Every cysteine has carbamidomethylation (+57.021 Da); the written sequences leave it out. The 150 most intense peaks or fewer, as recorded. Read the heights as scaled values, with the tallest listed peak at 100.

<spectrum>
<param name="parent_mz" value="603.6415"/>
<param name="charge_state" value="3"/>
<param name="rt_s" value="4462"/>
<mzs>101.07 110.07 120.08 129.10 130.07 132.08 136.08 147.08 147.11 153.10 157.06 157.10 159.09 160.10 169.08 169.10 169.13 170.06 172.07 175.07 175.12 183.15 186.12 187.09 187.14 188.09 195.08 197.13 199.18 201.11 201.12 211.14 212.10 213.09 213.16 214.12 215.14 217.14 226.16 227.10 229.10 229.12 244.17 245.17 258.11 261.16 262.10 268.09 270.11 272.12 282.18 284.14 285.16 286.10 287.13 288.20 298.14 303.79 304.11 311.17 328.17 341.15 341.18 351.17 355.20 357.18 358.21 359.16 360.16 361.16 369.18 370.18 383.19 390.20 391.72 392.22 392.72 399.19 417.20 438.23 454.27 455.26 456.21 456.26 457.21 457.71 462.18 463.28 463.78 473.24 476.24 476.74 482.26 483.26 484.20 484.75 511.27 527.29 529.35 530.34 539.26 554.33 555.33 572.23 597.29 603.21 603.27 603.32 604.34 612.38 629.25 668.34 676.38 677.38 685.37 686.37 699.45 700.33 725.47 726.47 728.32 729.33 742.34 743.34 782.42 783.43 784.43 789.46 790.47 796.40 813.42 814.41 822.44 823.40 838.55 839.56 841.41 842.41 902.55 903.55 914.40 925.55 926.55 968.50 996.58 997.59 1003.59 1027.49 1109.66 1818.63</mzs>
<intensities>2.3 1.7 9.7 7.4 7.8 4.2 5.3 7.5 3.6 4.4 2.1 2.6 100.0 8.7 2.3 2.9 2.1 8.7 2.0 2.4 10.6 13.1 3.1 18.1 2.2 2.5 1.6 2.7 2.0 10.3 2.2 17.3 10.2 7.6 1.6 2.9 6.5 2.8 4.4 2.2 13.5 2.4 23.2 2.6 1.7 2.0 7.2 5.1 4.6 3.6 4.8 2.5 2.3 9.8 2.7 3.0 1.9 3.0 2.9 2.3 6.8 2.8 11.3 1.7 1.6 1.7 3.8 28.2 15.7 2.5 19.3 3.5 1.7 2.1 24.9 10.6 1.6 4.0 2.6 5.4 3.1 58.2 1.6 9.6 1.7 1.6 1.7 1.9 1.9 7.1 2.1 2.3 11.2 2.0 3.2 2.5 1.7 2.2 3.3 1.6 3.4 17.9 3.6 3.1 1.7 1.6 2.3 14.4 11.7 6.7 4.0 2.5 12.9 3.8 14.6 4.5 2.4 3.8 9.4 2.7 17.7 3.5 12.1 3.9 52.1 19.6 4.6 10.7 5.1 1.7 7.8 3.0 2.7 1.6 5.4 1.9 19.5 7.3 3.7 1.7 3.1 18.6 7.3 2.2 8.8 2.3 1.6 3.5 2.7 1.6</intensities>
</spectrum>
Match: IPFDPDGVWPMVPNPK
Conf.: confident
Elemental formula: C86H125N19O22S
Explained intensity: 60%
Cleavages seen: 11 of 15
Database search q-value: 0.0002
From protein: Uncharacterized protein LOC116294985 (LOC116294985, A0A6P8I0Y9)
Order taken from the database: I1-P2, P5-G7, P13-N14
Peak labels: 159.09: W immonium, 455.26: y4, 782.42: y7, 391.72: y7(2+), 244.17: y2, 783.43: y7 M+1, 841.41: b8, 369.18: PDGV internal, 554.33: y5, 211.14: b2, 360.16: PFD internal, 685.37: y6, 229.10: PM internal, 183.15: a2, 742.34: b7, 341.18: y3-NH3, 392.22: y7(2+) M+1, 201.11: PM-CO internal, 212.10: PN internal, 120.08: F immonium, 456.26: y4 M+1, 160.10: W immonium M+1, 813.42: a8, 213.09: DP internal, 129.10: y1-H2O, 842.41: b8 M+1, 473.24: b4, 328.17: PMV internal, 438.23: y4-NH3, 784.43: y7 M+2, 270.11: PDG internal, 686.37: y6 M+1, 226.16: y2-H2O, 629.25: PFDPDG internal, 743.34: b7 M+1, 358.21: b3, 555.33: y5 M+1, 147.11: y1, 272.12: DGV internal, 1027.49: b9, 370.18: PDGV internal M+1, 539.26: PMVPN internal, 572.23: PFDPD internal, 814.41: a8 M+1, 197.13: VP internal, 245.17: y2 M+1, 157.10: GV internal, 668.34: y6-NH3, 484.75: y8(2+), 361.16: PFD internal M+1, 284.14: WP internal, 311.17: VPN internal, 476.74: y8-NH3(2+) M+1, 968.50: y8, 169.13: VP-CO internal, 476.24: y8-NH3(2+), 457.21: PFDP internal, 392.72: y7(2+) M+2, 823.40: b8-H2O

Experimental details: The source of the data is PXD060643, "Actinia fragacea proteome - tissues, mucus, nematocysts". Origin (species): Actinia fragacea. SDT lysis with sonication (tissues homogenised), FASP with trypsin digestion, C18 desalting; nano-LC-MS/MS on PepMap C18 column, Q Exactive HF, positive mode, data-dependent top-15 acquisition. Recorded for this sample: extract: SDT buffer protein extract, trypsin digest. Proteolysis: trypsin. Run on Q Exactive HF, fragmented with HCD.